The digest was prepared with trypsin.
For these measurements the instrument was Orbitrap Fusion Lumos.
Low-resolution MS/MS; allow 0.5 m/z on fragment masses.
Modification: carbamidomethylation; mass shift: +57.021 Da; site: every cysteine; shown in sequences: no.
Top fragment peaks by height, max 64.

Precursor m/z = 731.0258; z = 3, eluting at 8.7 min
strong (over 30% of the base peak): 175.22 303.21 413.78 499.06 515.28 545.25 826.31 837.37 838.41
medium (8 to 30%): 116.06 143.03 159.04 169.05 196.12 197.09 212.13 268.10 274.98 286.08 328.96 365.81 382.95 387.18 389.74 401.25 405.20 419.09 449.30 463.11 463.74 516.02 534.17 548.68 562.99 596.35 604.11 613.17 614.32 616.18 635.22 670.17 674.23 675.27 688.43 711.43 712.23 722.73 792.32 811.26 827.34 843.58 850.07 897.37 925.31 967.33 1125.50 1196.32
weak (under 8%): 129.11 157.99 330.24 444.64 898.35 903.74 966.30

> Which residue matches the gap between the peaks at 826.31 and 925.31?
Peak-to-peak difference 99.00; matches valine (V), residue mass 99.07.

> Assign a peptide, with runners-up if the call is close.
RNDEVDPVAASAEYELEKR, firm, 98%

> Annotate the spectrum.
a1 129.11
y1-NH3 157.99
y1 175.22
y2 303.21
b7++ 413.78
b9++ 499.06
b4 515.28
b10++ 534.17
y4 545.25
y9++ 562.99
b5-H2O 596.35
b12++ 613.17
b5 614.32
b7 826.31
b7 isotope 827.34
y6 837.37
y6 isotope 838.41
y16++ 903.74
b8 925.31
y7 966.30

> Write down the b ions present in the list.
b4, b5, b7, b8, b9, b10 and b12.

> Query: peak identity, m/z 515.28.
m/z 515.28 corresponds to b4, i.e. the first 4 residues (RNDE), charge 1+.